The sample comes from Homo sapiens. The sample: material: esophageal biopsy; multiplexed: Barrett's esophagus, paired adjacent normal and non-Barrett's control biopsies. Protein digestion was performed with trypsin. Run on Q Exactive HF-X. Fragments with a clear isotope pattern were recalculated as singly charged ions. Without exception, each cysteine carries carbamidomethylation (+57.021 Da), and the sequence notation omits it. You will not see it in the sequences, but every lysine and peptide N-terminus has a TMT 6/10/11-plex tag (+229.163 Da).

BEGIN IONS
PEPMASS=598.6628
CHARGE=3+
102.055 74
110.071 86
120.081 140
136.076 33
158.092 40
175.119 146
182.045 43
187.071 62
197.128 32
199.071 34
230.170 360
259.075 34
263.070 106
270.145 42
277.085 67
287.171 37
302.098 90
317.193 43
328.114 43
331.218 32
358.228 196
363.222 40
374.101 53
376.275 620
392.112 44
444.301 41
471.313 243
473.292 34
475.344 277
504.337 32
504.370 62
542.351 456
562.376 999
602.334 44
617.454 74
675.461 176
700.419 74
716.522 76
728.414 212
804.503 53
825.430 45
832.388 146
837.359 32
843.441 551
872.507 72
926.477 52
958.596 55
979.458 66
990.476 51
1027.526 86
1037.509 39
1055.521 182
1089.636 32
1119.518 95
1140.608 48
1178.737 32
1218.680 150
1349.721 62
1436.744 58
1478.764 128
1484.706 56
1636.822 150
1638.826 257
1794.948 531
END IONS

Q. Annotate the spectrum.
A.
562.376 y3
376.275 y1
843.441 b6
542.351 b3
230.170 tag ion
475.344 y2
471.313 b2
728.414 b5
358.228 b1
1055.521 b8-CH4SO
675.461 y4
263.070 int. DM(ox)
1119.518 b8
302.098 int. GED
700.419 a5
102.055 immonium E
277.085 int. M(ox)E
187.071 int. GE
1436.744 y11
804.503 y5
374.101 int. EDM(ox)-H2O
926.477 b7-CH4SO
990.476 b7
825.430 b6-H2O
392.112 int. EDM(ox)
259.075 int. M(ox)E-H2O

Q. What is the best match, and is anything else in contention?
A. QLAGEDM(ox)EISVK
How sure: confident, 99%

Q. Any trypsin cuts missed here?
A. No missed sites.

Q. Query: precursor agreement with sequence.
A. From the calculated m/z, 598.6622, an error of +1.1 ppm follows.